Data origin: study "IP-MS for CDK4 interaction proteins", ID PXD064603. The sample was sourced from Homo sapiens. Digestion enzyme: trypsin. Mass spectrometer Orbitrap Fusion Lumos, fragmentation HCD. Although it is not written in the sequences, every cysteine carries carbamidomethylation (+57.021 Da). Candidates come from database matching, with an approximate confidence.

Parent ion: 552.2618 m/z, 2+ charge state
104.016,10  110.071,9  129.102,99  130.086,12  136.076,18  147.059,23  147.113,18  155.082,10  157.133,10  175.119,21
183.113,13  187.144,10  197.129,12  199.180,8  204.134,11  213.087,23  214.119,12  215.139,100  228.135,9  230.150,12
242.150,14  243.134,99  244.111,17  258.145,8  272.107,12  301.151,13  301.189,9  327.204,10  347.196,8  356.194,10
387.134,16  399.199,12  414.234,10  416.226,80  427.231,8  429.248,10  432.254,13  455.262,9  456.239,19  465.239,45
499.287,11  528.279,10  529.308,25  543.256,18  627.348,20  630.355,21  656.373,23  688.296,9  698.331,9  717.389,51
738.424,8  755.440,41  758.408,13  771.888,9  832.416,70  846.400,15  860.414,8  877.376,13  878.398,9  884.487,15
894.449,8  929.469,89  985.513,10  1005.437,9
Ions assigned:
ion	m/z
y1 +R	175.119
y4 +PGS	416.226
y5 +L	529.308
y6 +T	630.355
y7 +S	717.389
y8 +D	832.416
y9 +P	929.469
y9++	465.239
b2 +[Carbamyl]-MP	272.107
b3 +D	387.134
b6 +STL	688.296
y4-NH3	399.199
a1	147.059
a2	244.111
parent-H2O++	543.256
Best candidate: [Carbamyl]-MPDSTLPGSR
Confidence: moderate, 80%
Could also be: none close
Neutral mass: 1102.509 Da